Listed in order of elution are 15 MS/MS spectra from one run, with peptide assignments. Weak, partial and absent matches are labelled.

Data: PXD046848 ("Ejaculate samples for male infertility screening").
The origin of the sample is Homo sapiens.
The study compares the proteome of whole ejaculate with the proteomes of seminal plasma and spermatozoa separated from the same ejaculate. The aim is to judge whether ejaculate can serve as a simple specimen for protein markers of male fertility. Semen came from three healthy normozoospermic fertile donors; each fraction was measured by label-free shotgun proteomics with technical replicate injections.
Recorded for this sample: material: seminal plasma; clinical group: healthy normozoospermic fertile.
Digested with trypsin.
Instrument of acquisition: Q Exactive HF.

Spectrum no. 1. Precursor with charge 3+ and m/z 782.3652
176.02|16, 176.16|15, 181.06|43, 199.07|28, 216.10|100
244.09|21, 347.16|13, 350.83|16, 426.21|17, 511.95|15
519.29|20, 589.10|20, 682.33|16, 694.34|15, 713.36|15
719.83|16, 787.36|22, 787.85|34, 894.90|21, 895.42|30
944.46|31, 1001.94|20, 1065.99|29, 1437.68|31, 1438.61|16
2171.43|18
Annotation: 713.36: y6, 787.85: y13(2+), 894.90: y15(2+), 944.46: y16(2+), 216.10: b2, 199.07: b2-17
Peptide candidates:
#1 SQNQVTIHSQDQEHGHKEN[Deamidated]K: 0.70
#2 something else: 0.30

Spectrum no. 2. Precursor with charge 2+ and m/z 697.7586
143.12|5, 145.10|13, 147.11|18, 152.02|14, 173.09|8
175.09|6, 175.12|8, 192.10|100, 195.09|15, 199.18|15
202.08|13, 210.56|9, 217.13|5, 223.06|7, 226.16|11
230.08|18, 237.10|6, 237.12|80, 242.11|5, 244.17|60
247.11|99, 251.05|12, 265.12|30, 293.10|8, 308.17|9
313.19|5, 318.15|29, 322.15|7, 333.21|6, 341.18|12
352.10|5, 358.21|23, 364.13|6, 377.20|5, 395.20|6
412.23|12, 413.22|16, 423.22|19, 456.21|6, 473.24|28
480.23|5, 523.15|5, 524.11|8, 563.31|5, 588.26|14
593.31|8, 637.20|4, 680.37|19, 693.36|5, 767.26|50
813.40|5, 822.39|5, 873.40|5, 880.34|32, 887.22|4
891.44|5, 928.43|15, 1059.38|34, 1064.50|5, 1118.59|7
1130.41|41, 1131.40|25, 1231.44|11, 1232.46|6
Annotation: 147.11: y1, 244.17: y2, 358.21: y3, 473.24: y4, 1059.38: y8, 1130.41: y9, 1231.44: y10, 265.12: b2, 226.16: y2-18, 341.18: y3-17, 456.21: y4-17, 247.11: b2-18, 318.15: b3-18, 237.12: a2, 145.10: internal TA-28, 173.09: internal TA, 202.08: internal DN-28, 230.08: internal DN
Peptide candidates:
#1 YTAC[Carbamidomethyl]LC[Carbamidomethyl]DDNPK + a potassium ion in place of a proton (+37.956 Da) (site open): 0.90

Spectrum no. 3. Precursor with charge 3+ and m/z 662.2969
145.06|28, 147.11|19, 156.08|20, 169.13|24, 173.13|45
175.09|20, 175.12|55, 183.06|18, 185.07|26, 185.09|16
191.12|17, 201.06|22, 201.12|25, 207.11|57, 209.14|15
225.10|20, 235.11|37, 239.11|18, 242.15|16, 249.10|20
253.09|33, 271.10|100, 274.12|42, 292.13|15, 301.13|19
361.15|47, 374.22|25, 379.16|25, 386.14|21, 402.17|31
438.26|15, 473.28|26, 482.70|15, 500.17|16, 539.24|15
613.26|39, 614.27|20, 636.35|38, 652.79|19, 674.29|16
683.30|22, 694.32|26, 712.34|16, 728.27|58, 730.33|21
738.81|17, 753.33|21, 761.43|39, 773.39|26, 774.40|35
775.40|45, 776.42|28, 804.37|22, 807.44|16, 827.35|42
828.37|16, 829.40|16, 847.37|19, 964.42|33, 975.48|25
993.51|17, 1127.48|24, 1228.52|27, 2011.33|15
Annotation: 271.10: y2, 386.14: y3, 500.17: y4, 613.26: y5, 827.35: y7, 964.42: y8, 482.70: y8(2+), 1127.48: y9, 1228.52: y10, 683.30: y11(2+), 847.37: y14(2+), 145.06: b2, 292.13: b3, 379.16: b4, 253.09: y2-18, 674.29: y11-18(2+), 738.81: y12-17(2+), 274.12: b3-18, 361.15: b4-18, 402.17: internal HTY, 539.24: internal HTYH
Peptide candidates:
#1 GSFSIQHTYHVDINDHD: 0.99
Chemical formula: C86H121N25O30; Theoretical neutral mass: 1983.8711 Da

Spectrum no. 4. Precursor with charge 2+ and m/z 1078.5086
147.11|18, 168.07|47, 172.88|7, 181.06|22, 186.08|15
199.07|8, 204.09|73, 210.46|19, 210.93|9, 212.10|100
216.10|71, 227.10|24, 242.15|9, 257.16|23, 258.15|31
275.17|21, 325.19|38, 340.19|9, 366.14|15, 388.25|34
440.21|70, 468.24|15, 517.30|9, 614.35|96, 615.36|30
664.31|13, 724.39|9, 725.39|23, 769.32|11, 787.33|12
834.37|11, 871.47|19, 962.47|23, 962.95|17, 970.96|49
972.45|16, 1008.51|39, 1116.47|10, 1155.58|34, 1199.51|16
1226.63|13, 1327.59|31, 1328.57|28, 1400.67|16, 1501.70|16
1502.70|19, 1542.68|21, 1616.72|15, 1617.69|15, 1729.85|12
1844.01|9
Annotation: 147.11: y1, 275.17: y2, 388.25: y3, 517.30: y4, 614.35: y5, 871.47: y7, 1008.51: y8, 1155.58: y9, 1226.63: y10, 1400.67: y11, 1501.70: y12, 1616.72: y13, 1729.85: y14, 970.96: y16(2+), 216.10: b2, 1542.68: b13, 257.16: y2-18, 258.15: y2-17, 724.39: y6-18, 725.39: y6-17, 962.47: y16-17(2+), 199.07: b2-17, 212.10: internal PN, 227.10: internal PE, 242.15: internal LQ, 325.19: internal PNL, 340.19: internal PEL, 440.21: internal PNLD, 1502.70: y12 iso1
Peptide candidates:
#1 SQPNLDTC[Propionamide]AFHEQPELQK: 0.90
Chemical formula: C92H142N26O32S; Theoretical neutral mass: 2155.0004 Da

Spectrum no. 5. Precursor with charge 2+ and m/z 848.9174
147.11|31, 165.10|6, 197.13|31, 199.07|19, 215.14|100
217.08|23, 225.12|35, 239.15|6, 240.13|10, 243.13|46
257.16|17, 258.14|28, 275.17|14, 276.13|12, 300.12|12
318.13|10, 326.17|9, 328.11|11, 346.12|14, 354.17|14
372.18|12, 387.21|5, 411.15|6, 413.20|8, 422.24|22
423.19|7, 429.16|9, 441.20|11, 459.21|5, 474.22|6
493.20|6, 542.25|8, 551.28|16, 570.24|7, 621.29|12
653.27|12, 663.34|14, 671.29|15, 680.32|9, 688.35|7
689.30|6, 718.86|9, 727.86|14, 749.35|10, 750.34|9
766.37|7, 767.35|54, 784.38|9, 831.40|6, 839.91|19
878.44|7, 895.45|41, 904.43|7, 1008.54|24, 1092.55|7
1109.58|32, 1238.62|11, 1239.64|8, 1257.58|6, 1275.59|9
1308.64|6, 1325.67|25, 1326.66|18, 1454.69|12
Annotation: 147.11: y1, 275.17: y2, 422.24: y3, 551.28: y4, 680.32: y5, 767.35: y6, 895.45: y7, 1008.54: y8, 1109.58: y9, 1238.62: y10, 1325.67: y11, 663.34: y11(2+), 1454.69: y12, 727.86: y12(2+), 243.13: b2, 372.18: b3, 459.21: b4, 689.30: b6, 1275.59: b11, 257.16: y2-18, 258.14: y2-17, 749.35: y6-18, 750.34: y6-17, 1092.55: y9-17, 1308.64: y11-17, 718.86: y12-18(2+), 225.12: b2-18, 354.17: b3-18, 441.20: b4-18, 570.24: b5-18, 671.29: b6-18, 784.38: b7-18, 1257.58: b11-18, 215.14: a2, 839.91: p-18(2+), 199.07: internal ES-18, 217.08: internal ES, 276.13: internal FQ, 300.12: internal SET-18, 318.13: internal SET, 328.11: internal ESE-18, 346.12: internal ESE
Peptide candidates:
#1 ELESETLKSEEFQK: 0.99
Chemical formula: C73H117N17O29; Theoretical neutral mass: 1695.8203 Da

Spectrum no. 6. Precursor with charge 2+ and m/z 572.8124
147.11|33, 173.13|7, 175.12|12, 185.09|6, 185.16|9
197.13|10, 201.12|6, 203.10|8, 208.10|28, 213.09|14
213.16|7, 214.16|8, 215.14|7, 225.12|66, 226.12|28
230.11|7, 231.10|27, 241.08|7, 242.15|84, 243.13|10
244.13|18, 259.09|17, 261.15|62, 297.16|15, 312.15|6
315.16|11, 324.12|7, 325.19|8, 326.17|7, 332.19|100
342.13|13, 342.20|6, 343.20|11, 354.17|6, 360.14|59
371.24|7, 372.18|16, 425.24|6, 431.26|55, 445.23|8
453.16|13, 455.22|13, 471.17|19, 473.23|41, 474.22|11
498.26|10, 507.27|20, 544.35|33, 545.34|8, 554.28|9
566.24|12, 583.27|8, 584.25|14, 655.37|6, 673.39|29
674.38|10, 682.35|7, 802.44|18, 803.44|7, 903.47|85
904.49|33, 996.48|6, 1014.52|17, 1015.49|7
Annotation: 147.11: y1, 261.15: y2, 332.19: y3, 431.26: y4, 544.35: y5, 673.39: y6, 802.44: y7, 903.47: y8, 242.15: b2, 343.20: b3, 244.13: y2-17, 315.16: y3-17, 655.37: y6-18, 1014.52: y9-17, 507.27: y9-18(2+), 225.12: b2-17, 325.19: b3-18, 326.17: b3-17, 455.22: b4-17, 583.27: b5-18, 584.25: b5-17, 214.16: a2, 185.16: internal LV-28, 203.10: internal TE-28, 213.09: internal TE-18, 213.16: internal LV, 215.14: internal EL-28, 230.11: internal QT, 231.10: internal TE, 241.08: internal EE-18, 243.13: internal EL, 259.09: internal EE, 342.13: internal TEE-18, 342.20: internal ELV, 354.17: internal EEL-18, 360.14: internal TEE, 372.18: internal EEL, 473.23: internal TEEL
Peptide candidates:
#1 LQTEELVANK: 0.99
Chemical formula: C49H85N13O18; Theoretical neutral mass: 1143.6136 Da

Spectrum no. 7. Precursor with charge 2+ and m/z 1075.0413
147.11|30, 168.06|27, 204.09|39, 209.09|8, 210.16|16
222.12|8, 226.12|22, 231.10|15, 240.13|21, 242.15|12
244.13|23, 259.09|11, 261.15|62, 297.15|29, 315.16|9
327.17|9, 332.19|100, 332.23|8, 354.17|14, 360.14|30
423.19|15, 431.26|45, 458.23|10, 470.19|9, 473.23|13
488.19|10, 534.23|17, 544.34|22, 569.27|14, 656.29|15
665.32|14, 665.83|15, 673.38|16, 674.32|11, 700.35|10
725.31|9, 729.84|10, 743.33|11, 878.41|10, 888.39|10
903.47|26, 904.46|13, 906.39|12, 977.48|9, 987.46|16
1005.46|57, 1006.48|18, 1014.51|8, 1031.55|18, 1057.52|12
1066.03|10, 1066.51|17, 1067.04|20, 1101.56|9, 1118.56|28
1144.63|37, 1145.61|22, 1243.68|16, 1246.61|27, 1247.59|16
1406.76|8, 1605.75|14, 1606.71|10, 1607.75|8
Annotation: 147.11: y1, 261.15: y2, 332.19: y3, 431.26: y4, 544.34: y5, 673.38: y6, 903.47: y8, 1031.55: y9, 1144.63: y10, 1243.68: y11, 1406.76: y12, 240.13: b2, 297.15: b3, 354.17: b4, 569.27: b6, 656.29: b7, 743.33: b8, 906.39: b9, 1005.46: b10, 1118.56: b11, 1246.61: b12, 674.32: b13(2+), 1605.75: b15, 244.13: y2-17, 315.16: y3-17, 1014.51: y9-17, 222.12: b2-18, 423.19: b5-18, 725.31: b8-18, 888.39: b9-18, 987.46: b10-18, 665.32: b13-18(2+), 729.84: b14-18(2+), 1066.03: p-18(2+), 1066.51: p-17(2+), 231.10: internal TE, 242.15: internal LQ, 259.09: internal EE, 360.14: internal TEE
Peptide candidates:
#1 KQ[Ammonia-loss]GGSQSSYVLQTEELVANK: 0.50
#2 KQGGSQ[Ammonia-loss]SSYVLQTEELVANK: 0.25
#3 something else: 0.25
Positional isomers that this scan does not fully resolve.

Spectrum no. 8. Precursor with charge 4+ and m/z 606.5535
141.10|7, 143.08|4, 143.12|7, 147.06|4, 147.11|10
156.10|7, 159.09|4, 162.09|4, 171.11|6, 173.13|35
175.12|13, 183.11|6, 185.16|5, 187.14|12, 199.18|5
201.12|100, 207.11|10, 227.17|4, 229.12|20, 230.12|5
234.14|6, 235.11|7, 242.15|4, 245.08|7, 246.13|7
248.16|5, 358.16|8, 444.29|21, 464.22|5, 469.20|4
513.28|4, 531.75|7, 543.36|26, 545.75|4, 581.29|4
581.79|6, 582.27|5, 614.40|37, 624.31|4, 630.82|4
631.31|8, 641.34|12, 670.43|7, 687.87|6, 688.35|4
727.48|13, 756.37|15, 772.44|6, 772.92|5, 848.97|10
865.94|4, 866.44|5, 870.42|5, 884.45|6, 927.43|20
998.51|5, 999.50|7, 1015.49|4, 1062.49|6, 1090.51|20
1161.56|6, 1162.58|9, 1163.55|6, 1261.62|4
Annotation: none made
Peptide candidates: unknown

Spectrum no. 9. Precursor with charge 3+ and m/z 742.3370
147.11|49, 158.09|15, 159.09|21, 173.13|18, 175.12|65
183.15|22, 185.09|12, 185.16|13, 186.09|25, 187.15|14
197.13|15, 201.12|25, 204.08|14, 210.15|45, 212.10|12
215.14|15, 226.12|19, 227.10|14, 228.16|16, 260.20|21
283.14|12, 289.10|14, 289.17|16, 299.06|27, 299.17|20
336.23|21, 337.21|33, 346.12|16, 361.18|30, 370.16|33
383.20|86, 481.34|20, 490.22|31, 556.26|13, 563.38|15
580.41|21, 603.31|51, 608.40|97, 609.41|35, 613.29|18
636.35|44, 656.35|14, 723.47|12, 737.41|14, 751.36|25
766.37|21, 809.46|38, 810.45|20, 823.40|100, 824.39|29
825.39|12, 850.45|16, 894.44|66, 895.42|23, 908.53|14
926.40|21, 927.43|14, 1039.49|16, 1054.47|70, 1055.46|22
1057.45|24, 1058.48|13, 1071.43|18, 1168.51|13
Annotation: 175.12: y1, 361.18: y3, 490.22: y4, 603.31: y5, 766.37: y6, 823.40: y7, 894.44: y8, 1054.47: y9, 927.43: y16(2+), 186.09: b3, 1057.45: b11, 1039.49: y19-18(2+), 158.09: a3, 289.10: internal C[Carbamidomethyl]AG, 346.12: internal TED, 556.26: internal PITED
Peptide candidates:
#1 GAGQGPITEDMLC[Carbamidomethyl]AGYLEGER selected as M+1: 0.98
Chemical formula: C92H146N26O34S2; Theoretical neutral mass: 2222.9936 Da

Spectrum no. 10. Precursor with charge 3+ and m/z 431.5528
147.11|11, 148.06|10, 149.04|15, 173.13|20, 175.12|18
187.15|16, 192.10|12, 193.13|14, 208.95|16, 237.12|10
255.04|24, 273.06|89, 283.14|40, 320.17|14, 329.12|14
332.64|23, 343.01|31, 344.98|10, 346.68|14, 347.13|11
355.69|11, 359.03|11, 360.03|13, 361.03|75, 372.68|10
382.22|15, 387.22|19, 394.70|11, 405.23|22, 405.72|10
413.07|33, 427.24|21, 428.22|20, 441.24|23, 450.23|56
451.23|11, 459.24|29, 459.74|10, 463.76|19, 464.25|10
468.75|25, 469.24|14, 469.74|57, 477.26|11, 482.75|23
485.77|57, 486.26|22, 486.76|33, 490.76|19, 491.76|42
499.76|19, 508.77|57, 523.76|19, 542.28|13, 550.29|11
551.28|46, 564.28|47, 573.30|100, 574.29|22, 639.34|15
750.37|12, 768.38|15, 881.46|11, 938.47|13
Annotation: none made
Peptide candidates: no peptide assigned

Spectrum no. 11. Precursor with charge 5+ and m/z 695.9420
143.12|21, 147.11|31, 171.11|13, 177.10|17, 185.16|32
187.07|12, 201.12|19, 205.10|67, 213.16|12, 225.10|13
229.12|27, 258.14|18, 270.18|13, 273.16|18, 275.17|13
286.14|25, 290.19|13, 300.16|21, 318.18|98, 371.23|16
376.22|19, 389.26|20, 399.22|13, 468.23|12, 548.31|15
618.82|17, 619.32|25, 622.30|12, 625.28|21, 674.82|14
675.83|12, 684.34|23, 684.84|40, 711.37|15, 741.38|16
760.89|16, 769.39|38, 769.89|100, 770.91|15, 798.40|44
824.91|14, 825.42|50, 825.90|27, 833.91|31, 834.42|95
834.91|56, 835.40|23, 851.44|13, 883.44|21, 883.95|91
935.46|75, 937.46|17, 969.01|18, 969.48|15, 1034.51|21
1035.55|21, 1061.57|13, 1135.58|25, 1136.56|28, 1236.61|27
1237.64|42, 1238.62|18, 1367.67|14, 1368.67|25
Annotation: 147.11: y1, 851.44: y7, 1061.57: y9, 833.91: y14(2+), 225.10: b2, 622.30: b5, 625.28: b11(2+), 674.82: b12(2+), 824.91: y14-18(2+), 825.42: y14-17(2+)
Peptide candidates:
#1 HSLFHPEDTGQVFQVSHSFPHPLYD[Dehydrated]MSLLK: 0.20
#2 HSLFHPEDTGQVFQVSHSFPHPLYDMS[Dehydrated]LLK: 0.15
#3 something else: 0.65
Positional isomers that this scan does not fully resolve.

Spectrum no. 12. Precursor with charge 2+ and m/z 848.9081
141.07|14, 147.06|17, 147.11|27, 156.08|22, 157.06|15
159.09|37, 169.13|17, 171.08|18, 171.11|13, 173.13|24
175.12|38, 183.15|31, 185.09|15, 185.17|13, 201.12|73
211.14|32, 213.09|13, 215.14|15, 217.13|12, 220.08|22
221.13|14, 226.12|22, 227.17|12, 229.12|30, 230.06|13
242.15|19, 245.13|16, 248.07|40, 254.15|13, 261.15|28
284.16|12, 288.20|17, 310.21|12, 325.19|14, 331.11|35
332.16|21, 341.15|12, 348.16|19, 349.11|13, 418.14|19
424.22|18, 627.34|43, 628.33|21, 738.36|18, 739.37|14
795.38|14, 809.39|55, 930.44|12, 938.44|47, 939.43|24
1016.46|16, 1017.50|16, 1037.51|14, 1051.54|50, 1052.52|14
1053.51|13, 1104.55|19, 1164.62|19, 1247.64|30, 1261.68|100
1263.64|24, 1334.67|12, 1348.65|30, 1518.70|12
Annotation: 175.12: y1, 288.20: y2, 738.36: y5, 809.39: y6, 938.44: y7, 1164.62: y9, 248.07: b2, 349.11: b3, 230.06: b2-18, 331.11: b3-18, 418.14: b4-18, 220.08: a2
Peptide candidates:
#1 C[Carbamidomethyl]STSPLLEAC[Carbamidomethyl]E[Methyl]FLR: 0.85
#2 something else: 0.15
Chemical formula: C72H117N19O24S2; Theoretical neutral mass: 1695.7960 Da

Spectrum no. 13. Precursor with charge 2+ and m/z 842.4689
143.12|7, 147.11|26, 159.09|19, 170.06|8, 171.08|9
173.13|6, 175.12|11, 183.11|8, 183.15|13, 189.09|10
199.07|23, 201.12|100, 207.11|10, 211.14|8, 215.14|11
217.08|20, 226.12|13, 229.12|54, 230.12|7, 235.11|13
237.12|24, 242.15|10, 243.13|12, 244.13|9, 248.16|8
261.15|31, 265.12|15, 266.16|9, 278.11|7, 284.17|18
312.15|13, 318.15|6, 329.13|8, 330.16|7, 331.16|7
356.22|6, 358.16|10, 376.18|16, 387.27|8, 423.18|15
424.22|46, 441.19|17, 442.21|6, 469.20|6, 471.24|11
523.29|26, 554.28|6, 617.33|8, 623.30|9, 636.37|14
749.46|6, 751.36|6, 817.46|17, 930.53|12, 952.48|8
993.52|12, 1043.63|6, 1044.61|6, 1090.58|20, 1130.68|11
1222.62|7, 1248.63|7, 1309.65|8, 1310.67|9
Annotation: 147.11: y1, 284.17: y2, 617.33: y5, 817.46: y7, 930.53: y8, 1043.63: y9, 1130.68: y10, 243.13: b2, 330.16: b3, 441.19: b4, 554.28: b5, 266.16: y2-18, 312.15: b3-18, 423.18: b4-18, 623.30: b6-18, 215.14: a2
Peptide candidates:
#1 ELSE[Dehydrated]LSLLSLYGIHK: 0.75
#2 ELSELS[Dehydrated]LLSLYGIHK: 0.10
#3 something else: 0.15
Positional isomers that this scan does not fully resolve.

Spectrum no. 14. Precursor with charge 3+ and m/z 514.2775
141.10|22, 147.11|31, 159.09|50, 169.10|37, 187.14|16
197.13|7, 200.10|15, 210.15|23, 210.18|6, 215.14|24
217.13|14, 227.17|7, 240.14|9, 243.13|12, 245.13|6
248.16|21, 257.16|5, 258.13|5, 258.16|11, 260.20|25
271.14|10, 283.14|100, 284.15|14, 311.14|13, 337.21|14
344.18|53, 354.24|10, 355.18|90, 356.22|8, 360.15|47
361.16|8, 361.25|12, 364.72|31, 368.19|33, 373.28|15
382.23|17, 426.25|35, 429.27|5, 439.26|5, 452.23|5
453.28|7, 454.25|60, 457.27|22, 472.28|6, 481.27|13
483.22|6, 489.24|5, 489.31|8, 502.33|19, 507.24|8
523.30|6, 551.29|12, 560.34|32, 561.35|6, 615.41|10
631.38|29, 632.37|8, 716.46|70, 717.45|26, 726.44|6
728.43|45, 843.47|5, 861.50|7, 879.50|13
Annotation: 147.11: y1, 248.16: y2, 361.25: y3, 489.31: y4, 560.34: y5, 631.38: y6, 728.43: y7, 364.72: y7(2+), 843.47: y8, 169.10: b2, 355.18: b3, 454.25: b4, 551.29: b5, 472.28: y4-17, 141.10: a2, 240.14: internal PAA, 271.14: internal AAQ, 368.19: internal PAAQ, 159.09: imm(W)
Peptide candidates:
#1 PAWVPFDPAAQITK: 0.99
Chemical formula: C74H109N17O19; Theoretical neutral mass: 1539.8086 Da

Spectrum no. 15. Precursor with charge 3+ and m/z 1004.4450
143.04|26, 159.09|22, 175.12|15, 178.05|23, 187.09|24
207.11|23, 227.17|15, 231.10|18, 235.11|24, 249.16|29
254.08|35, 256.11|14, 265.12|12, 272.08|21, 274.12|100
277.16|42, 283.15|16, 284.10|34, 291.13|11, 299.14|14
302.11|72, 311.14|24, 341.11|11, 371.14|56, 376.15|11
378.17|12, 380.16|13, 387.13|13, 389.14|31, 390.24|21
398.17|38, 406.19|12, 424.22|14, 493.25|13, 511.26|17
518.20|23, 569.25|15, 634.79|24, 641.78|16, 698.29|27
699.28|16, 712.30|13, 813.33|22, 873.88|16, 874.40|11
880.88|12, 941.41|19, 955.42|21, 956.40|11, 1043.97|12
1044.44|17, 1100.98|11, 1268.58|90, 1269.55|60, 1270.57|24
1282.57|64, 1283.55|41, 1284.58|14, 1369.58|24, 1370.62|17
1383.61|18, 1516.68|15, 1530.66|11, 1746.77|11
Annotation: none made
Peptide candidates: no confident match